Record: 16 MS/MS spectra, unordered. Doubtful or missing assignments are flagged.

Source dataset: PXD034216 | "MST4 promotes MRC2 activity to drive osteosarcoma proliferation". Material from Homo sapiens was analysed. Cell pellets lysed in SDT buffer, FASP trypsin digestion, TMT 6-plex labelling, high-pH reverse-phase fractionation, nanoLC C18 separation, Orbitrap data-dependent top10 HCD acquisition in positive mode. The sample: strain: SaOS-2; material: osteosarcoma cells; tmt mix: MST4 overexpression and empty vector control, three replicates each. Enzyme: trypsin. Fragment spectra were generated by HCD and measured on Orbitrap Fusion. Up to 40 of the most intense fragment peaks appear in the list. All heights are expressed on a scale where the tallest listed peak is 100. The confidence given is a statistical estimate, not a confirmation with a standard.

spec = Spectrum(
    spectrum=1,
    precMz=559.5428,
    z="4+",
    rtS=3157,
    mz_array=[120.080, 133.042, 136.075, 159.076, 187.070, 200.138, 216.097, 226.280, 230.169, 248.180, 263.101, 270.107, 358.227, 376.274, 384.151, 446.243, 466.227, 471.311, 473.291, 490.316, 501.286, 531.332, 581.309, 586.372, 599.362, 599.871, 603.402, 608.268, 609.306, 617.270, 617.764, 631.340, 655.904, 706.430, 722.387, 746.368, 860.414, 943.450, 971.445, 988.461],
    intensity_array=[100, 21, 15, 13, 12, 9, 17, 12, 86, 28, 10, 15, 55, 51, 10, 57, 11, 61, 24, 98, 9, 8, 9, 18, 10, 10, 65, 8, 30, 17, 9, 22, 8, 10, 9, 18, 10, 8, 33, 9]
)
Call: not identified

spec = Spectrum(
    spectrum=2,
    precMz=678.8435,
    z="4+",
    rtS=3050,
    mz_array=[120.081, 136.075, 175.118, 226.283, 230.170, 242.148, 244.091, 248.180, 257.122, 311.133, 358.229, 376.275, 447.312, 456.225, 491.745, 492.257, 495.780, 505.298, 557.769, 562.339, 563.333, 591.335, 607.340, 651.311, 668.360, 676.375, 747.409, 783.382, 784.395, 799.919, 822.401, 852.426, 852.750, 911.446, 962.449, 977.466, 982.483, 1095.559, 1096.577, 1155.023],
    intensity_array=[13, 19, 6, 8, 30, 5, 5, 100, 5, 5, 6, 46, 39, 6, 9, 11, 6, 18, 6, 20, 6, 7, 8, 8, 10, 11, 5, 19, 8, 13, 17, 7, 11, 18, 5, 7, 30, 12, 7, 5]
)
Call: [+229.1629]-QFYDQALQQAVVDDDANN[+0.9840]AK[+229.1629] (prob. 98%)
Modifications: a TMT 6/10/11-plex tag on the N-terminus, deamidation on N18 and a TMT 6/10/11-plex tag on K20; Precursor error: +0.2 ppm; Bond coverage: 13 of 19
Interpreted peaks: imm(F) 120.08 | imm(Y) 136.08 | intact tag 230.17 | int(LQ) 242.15 | int(DQ) 244.09 | int(QQ) 257.12 | b1 358.23 | y1 376.28 | y2 447.31 | b2 505.30 | y3 562.34 | b3 668.36 | y4 676.38 | y5 747.41 | b4 783.38 | b5 911.45 | y7 977.47 | b6 982.48 | b7 1095.56

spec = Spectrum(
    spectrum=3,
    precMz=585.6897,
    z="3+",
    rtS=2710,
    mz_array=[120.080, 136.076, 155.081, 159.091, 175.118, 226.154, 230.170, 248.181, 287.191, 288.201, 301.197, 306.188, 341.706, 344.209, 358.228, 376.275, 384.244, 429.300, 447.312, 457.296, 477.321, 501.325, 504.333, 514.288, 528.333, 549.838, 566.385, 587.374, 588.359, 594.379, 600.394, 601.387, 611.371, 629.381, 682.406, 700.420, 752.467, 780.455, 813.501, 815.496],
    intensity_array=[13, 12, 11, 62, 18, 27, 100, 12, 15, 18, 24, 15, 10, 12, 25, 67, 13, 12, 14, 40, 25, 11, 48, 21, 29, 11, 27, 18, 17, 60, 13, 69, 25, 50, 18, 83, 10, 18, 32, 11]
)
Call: none found

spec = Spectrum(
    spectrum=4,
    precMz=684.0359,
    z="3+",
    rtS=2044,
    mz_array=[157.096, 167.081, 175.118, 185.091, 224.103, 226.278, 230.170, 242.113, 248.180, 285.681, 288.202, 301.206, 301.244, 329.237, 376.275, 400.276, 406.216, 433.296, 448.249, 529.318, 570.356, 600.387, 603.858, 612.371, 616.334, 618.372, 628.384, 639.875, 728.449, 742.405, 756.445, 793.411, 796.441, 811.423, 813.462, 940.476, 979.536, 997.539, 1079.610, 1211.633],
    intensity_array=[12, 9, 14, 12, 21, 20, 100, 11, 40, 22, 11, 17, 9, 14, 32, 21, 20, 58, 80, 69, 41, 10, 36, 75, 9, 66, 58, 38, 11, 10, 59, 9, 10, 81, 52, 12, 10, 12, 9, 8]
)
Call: [+229.1629]-AVEVQGPSLES[-18.0106]GDHGK[+229.1629] (prob. 85%)
Modifications: a TMT 6/10/11-plex tag on the N-terminus, dehydration on S11 and a TMT 6/10/11-plex tag on K16; Precursor error: -1.8 ppm; Bond coverage: 13 of 15
Interpreted peaks: int(PS-CO) 157.10 | int(PS-H2O) 167.08 | int(PS) 185.09 | int(GPS-H2O) 224.10 | intact tag 230.17 | int(GPS) 242.11 | y3(2+) 285.68 | b1 301.21 | y1 376.28 | b2 400.28 | y6(2+) 406.22 | y2 433.30 | b3 529.32 | y3 570.36 | a4 600.39 | b4 628.38 | a5 728.45 | y5 742.41 | b5 756.45 | y6-H2O 793.41 | b6-NH3 796.44 | y6 811.42 | b6 813.46 | y7 940.48 | b8-H2O 979.54 | b8 997.54

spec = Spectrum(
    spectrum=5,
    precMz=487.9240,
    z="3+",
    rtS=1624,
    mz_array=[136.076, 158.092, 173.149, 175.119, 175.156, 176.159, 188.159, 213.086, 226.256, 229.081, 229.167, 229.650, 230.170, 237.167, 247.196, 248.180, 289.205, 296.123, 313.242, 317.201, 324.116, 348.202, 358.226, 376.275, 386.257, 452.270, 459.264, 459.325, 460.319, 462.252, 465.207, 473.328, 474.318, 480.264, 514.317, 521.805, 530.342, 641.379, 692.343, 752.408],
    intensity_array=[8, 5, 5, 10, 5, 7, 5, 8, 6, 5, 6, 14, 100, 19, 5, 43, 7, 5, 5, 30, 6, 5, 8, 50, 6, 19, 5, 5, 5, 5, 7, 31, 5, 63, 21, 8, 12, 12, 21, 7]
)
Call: [+229.1629]-SYPDEE[-18.0106]GPK[+229.1629] (prob. 60%) or [+229.1629]-SYPDE[-18.0106]EGPK[+229.1629] (prob. 30%)
Interpreted peaks, taking the likeliest candidate: imm(Y) 136.08 | int(PD) 213.09 | intact tag 230.17 | y2(2+) 237.17 | a1 289.21 | b1 317.20 | y1 376.28 | a2 452.27 | b2-H2O 462.25 | y2 473.33 | b2 480.26 | y4 641.38 | b4 692.34 | y5-H2O 752.41

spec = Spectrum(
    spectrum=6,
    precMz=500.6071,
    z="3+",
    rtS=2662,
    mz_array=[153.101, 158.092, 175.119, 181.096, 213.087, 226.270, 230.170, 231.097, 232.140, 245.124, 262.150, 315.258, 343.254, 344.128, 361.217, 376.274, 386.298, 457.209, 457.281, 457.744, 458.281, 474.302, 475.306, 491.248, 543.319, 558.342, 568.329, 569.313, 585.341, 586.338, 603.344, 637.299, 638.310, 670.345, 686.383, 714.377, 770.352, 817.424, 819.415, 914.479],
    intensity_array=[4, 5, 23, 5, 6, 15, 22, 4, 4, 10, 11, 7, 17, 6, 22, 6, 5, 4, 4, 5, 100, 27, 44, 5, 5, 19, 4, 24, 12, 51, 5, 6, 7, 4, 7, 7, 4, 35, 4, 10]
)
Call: [+229.1629]-LDQPMT[-18.0106]EIVSR (prob. 85%)
Modifications: a TMT 6/10/11-plex tag on the N-terminus and dehydration on T6; Precursor error: -1.5 ppm; Bond coverage: 10 of 10
Interpreted peaks: y1-NH3 158.09 | y1 175.12 | int(T[-18.0106]E) 213.09 | intact tag 230.17 | y2-NH3 245.12 | y2 262.15 | a1 315.26 | b1 343.25 | int(MT[-18.0106]E) 344.13 | y3 361.22 | int(MT[-18.0106]EI) 457.21 | y4-NH3 457.28 | y8(2+) 457.74 | b2 458.28 | y4 474.30 | a3 558.34 | b3-H2O 568.33 | b3-NH3 569.31 | y5-H2O 585.34 | b3 586.34 | y5 603.34 | y6 686.38 | y7 817.42 | y8 914.48

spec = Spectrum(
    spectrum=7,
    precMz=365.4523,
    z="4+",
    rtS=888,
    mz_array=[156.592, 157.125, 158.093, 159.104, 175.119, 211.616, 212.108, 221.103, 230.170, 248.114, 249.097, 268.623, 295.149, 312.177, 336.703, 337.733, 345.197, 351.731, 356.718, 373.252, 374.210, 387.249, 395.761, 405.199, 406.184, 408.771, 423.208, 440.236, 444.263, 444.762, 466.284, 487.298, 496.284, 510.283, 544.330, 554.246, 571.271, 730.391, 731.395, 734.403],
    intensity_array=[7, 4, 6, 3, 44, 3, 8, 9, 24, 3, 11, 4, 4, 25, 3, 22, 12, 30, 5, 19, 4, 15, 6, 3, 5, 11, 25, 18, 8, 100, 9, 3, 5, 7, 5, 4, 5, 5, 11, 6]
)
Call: [+229.1629]-DK[+229.1629]AN[+0.9840]MQHR (prob. 99%)
Modifications: a TMT 6/10/11-plex tag on the N-terminus, a TMT 6/10/11-plex tag on K2 and deamidation on N4; Precursor error: -0.9 ppm; Bond coverage: 7 of 7
Interpreted peaks: y2(2+) 156.59 | y1-NH3 158.09 | y1 175.12 | y3-NH3(2+) 212.11 | intact tag 230.17 | y2-NH3 295.15 | y2 312.18 | b1 345.20 | b2(2+) 351.73 | b3(2+) 387.25 | y3-NH3 423.21 | y3 440.24 | b4(2+) 444.76 | b5(2+) 510.28 | int(K[+229.1629]AN[+0.9840]) 544.33 | y4-NH3 554.25 | y4 571.27

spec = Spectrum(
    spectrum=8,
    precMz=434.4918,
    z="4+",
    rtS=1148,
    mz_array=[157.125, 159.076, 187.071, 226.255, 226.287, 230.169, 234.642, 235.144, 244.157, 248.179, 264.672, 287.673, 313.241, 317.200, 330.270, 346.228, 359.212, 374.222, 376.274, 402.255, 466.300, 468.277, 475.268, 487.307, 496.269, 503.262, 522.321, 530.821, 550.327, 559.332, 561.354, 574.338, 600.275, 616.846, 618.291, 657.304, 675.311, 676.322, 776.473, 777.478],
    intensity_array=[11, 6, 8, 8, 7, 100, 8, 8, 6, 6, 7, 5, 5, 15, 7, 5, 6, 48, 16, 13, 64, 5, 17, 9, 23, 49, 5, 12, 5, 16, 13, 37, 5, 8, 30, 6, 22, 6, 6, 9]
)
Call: [+229.1629]-SGEDGEK[+229.1629]DT[-18.0106]K[+229.1629] (prob. 65%) or [+229.1629]-SGEDGEK[+229.1629]D[-18.0106]TK[+229.1629] (prob. 25%)
Interpreted peaks, taking the likeliest candidate: int(GE-CO) 159.08 | int(GE) 187.07 | intact tag 230.17 | y3(2+) 287.67 | b1 317.20 | a2 346.23 | b2 374.22 | y1 376.27 | y4(2+) 466.30 | a3 475.27 | int(EK[+229.1629]) 487.31 | b3 503.26 | y5(2+) 530.82 | y6-H2O(2+) 550.33 | y6(2+) 559.33 | y3 574.34 | b4-H2O 600.28 | y7(2+) 616.85 | b4 618.29 | b5-H2O 657.30 | b5 675.31

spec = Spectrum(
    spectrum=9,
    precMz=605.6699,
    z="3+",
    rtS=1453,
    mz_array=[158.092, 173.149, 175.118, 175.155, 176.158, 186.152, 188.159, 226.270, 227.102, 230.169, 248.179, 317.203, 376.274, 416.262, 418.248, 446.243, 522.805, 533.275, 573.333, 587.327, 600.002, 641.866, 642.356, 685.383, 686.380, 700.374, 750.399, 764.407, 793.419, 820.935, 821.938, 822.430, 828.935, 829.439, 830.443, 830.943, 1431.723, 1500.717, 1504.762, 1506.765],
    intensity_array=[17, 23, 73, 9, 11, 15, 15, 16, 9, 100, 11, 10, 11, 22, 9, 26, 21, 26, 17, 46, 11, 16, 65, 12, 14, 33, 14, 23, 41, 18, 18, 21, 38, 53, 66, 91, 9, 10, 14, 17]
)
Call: [+229.1629]-SESPK[+229.1629]E[+57.0215]PEQLR (prob. 60%)
Interpreted peaks: y1-NH3 158.09 | y1 175.12 | intact tag 230.17 | b1 317.20 | y3 416.26 | a2 418.25 | b2 446.24 | b3 533.28 | b6(2+) 587.33 | y8(2+) 641.87 | y5 642.36 | y9(2+) 685.38 | b8(2+) 700.37 | b9(2+) 764.41

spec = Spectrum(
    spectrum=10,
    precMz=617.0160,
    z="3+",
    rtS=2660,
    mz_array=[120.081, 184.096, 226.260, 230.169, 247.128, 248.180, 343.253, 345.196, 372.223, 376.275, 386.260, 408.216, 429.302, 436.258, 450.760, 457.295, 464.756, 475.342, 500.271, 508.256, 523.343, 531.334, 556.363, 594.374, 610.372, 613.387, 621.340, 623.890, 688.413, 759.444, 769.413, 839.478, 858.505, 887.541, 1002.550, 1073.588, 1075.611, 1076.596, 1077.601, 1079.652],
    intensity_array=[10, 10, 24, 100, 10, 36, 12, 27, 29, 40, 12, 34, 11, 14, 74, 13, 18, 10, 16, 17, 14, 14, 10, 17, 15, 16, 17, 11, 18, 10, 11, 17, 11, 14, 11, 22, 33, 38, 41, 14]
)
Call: [+229.1629]-LYH[+57.0215]DIAQQAFK[+229.1629] (prob. 70%)
Interpreted peaks: imm(F) 120.08 | intact tag 230.17 | b1 343.25 | y1 376.28 | b4(2+) 408.22 | b5(2+) 464.76 | b6(2+) 500.27 | y2 523.34 | y3 594.37

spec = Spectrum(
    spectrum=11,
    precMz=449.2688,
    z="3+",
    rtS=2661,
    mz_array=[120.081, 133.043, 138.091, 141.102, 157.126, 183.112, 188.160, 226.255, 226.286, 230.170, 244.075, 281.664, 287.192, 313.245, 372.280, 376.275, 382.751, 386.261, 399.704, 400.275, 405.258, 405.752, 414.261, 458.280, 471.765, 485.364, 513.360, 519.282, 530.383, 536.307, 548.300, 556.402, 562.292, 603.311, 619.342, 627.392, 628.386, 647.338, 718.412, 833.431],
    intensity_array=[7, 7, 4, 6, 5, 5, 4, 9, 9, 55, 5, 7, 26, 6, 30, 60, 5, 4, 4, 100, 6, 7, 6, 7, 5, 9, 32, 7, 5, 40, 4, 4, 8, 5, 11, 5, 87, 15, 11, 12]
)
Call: [+229.1629]-GLLDVT[-18.0106]C[+57.0215]K[+229.1629] (prob. 90%)
Modifications: a TMT 6/10/11-plex tag on the N-terminus, dehydration on T6, carbamidomethylation on C7 and a TMT 6/10/11-plex tag on K8; Precursor error: +0.3 ppm; Bond coverage: 7 of 7
Interpreted peaks: imm(C(cam)) 133.04 | int(VT[-18.0106]) 183.11 | intact tag 230.17 | int(T[-18.0106]C[+57.0215]) 244.08 | b1 287.19 | a2 372.28 | y1 376.28 | b2 400.28 | a3 485.36 | b3 513.36 | y2-NH3 519.28 | y2 536.31 | y3 619.34 | b4 628.39 | y4 718.41 | y5 833.43

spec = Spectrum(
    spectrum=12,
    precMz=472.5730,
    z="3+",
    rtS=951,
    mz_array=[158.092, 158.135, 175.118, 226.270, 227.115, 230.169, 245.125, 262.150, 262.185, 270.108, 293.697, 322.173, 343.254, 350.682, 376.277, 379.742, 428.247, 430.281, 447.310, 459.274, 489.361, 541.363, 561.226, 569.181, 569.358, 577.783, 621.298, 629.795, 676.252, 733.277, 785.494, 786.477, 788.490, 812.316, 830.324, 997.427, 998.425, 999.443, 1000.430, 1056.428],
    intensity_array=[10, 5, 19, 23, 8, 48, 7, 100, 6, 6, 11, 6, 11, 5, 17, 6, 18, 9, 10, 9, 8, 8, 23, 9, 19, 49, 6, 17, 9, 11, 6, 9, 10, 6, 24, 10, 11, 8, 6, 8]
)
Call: [+229.1629]-ISRPGDS[-18.0106]DDSR (prob. 45%) or [+229.1629]-ISRPGDSDD[-18.0106]SR (prob. 25%) or [+229.1629]-ISRPGDSD[-18.0106]DSR (prob. 20%)
Interpreted peaks, taking the likeliest candidate: y1-NH3 158.09 | y1 175.12 | intact tag 230.17 | y2-NH3 245.13 | y2 262.15 | int(PGD) 270.11 | b3(2+) 293.70 | b1 343.25 | b6(2+) 428.25 | b2 430.28 | y5 561.23 | int(PGDS[-18.0106]DD) 569.18 | b3-NH3 569.36 | b9(2+) 577.78 | b10(2+) 621.30 | y6 676.25 | y7 733.28 | y8-H2O 812.32 | y8 830.32 | y10-NH3 1056.43

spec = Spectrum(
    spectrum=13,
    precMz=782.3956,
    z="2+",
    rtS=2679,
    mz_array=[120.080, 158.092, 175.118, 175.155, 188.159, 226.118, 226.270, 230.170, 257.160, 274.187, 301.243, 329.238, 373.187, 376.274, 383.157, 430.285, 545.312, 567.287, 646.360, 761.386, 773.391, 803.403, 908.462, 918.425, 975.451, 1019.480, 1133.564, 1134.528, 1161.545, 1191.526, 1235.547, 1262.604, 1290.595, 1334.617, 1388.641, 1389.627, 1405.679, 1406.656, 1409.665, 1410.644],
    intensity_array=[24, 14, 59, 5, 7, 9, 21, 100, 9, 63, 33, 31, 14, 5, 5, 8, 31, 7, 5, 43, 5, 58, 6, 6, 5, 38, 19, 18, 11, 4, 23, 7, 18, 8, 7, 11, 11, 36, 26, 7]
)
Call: [+229.1629]-VTDTDFD[-18.0106]GVEVR (prob. 70%) or [+229.1629]-VTDTDFDGVE[-18.0106]VR (prob. 20%)
Interpreted peaks, taking the likeliest candidate: imm(F) 120.08 | y1-NH3 158.09 | y1 175.12 | intact tag 230.17 | y2-NH3 257.16 | y2 274.19 | a1 301.24 | b1 329.24 | int(D[-18.0106]GVE) 383.16 | b2 430.29 | b3 545.31 | b4 646.36 | b5 761.39 | precursor-H2O(2+) 773.39 | y7 803.40 | b6 908.46 | y8 918.43 | y9 1019.48 | y11 1235.55 | a10 1262.60 | b10 1290.60

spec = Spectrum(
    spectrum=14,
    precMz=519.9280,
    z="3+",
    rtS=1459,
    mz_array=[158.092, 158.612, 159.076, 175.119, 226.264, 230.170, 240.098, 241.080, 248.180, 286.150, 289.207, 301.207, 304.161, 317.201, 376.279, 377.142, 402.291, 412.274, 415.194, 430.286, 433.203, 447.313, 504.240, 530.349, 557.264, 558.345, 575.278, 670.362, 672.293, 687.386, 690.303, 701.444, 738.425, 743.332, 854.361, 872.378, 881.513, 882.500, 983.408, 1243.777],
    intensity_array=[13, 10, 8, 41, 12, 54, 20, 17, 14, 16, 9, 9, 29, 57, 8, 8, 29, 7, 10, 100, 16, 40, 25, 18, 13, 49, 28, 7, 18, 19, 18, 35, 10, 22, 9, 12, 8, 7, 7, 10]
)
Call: [+229.1629]-SLQEQAD[-18.0106]AAEER (prob. 80%)
Interpreted peaks: y1-NH3 158.09 | y1 175.12 | intact tag 230.17 | int(AD[-18.0106]A) 240.10 | y2-H2O 286.15 | a1 289.21 | y2 304.16 | b1 317.20 | a2 402.29 | b2-H2O 412.27 | y3-H2O 415.19 | b2 430.29 | y3 433.20 | y4 504.24 | a3 530.35 | y5-H2O 557.26 | b3 558.35 | y5 575.28 | b4-NH3 670.36 | y6 672.29 | b4 687.39 | y7 743.33 | y8-NH3 854.36 | y9-NH3 983.41

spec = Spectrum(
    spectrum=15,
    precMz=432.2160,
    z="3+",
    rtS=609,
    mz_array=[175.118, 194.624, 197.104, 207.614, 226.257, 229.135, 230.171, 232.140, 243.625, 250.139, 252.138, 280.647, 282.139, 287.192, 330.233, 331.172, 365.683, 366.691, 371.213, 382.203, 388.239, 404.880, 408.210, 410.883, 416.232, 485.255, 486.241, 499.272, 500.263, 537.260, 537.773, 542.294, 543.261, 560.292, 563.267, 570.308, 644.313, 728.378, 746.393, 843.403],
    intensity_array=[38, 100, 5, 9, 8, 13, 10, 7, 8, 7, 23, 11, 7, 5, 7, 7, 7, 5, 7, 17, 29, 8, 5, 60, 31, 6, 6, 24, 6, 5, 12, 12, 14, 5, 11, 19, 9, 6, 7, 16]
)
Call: [+229.1629]-GEM[+15.9949]ATGN[+0.9840]GRR (prob. 99%)
Modifications: a TMT 6/10/11-plex tag on the N-terminus, oxidation on M3 and deamidation on N7; Precursor error: -2.8 ppm; Bond coverage: 8 of 9
Interpreted peaks: y1 175.12 | y3(2+) 194.62 | intact tag 230.17 | y4-NH3(2+) 243.63 | y4(2+) 252.14 | y5(2+) 280.65 | b1 287.19 | y6(2+) 331.17 | y7(2+) 366.69 | y3-NH3 371.21 | y3 388.24 | precursor-CH4SO(3+) 410.88 | b2 416.23 | y4-H2O 485.26 | y4-NH3 486.24 | b3-CH4SO 499.27 | y5-NH3 543.26 | y5 560.29 | b3 563.27 | b4-CH4SO 570.31 | y6-NH3 644.31 | b6-CH4SO 728.38 | b7-CH4SO 843.40

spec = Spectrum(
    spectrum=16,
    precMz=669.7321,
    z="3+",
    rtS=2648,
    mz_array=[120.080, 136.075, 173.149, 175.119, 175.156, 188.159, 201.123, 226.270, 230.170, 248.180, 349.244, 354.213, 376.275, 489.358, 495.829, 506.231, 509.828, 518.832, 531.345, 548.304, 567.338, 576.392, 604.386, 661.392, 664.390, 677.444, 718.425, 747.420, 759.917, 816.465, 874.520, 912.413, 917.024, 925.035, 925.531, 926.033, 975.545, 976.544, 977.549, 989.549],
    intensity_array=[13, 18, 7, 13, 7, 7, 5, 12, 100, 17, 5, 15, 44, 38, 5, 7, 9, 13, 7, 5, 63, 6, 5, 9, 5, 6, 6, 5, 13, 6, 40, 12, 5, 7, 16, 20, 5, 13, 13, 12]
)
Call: [+229.1629]-FGNLK[+229.1629]N[+0.9840]GVNDIK[+229.1629] (prob. 99%)
Modifications: a TMT 6/10/11-plex tag on the N-terminus, a TMT 6/10/11-plex tag on K5, deamidation on N6 and a TMT 6/10/11-plex tag on K12; Precursor error: -1.2 ppm; Bond coverage: 8 of 11
Interpreted peaks: imm(F) 120.08 | intact tag 230.17 | a1 349.24 | y1 376.28 | y2 489.36 | b5(2+) 509.83 | b3 548.30 | b6(2+) 567.34 | y3 604.39 | b4 661.39 | y4 718.43 | b10(2+) 759.92 | b11(2+) 816.47 | y6 874.52 | y7 989.55